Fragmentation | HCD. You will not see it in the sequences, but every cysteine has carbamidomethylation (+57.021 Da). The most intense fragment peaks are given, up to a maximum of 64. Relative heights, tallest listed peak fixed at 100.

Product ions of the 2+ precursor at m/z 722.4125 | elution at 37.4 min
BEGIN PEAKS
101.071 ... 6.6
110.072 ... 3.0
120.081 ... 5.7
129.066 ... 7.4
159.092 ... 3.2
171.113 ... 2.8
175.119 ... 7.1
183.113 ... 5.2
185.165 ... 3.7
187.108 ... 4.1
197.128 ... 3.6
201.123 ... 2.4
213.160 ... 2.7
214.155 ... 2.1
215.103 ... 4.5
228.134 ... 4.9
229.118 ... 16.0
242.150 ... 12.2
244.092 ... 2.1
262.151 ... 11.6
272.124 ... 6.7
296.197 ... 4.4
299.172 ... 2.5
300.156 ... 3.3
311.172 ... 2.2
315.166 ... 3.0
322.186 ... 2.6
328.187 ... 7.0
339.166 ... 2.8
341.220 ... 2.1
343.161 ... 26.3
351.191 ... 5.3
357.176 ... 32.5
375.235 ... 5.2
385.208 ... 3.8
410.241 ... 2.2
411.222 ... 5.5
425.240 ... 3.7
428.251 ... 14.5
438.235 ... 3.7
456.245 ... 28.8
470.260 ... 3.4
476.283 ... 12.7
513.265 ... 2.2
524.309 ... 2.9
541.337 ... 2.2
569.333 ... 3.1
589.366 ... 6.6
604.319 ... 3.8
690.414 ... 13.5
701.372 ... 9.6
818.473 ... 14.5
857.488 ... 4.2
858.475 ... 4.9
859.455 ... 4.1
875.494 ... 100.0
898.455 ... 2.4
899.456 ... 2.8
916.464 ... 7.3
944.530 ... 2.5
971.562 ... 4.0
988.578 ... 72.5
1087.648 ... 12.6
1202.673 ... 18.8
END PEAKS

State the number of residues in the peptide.
The peptide has 14 residues.

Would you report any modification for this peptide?
The answer is no.

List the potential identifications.
GAIDVIGQTITISR
Match confidence: 99%

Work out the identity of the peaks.
175.119 y1, 262.151 y2, 375.235 y3, 476.283 y4, 589.366 y5, 690.414 y6, 818.473 y7, 875.494 y8, 988.578 y9, 1087.648 y10, 1202.673 y11, 129.066 b2, 242.150 b3, 357.176 b4, 456.245 b5, 569.333 b6, 857.488 y8-H2O, 858.475 y8-NH3, 339.166 b4-H2O, 438.235 b5-H2O, 101.071 a2, 214.155 a3, 428.251 a5, 541.337 a6, 171.113 internal IG, 183.113 internal IS-H2O, 185.165 internal VI-CO, 187.108 internal DV-CO, 201.123 internal IS, 213.160 internal VI, 215.103 internal DV, 229.118 internal ID, 299.172 internal IGQ, 300.156 internal AID, 328.187 internal IDV, 385.208 internal DVIG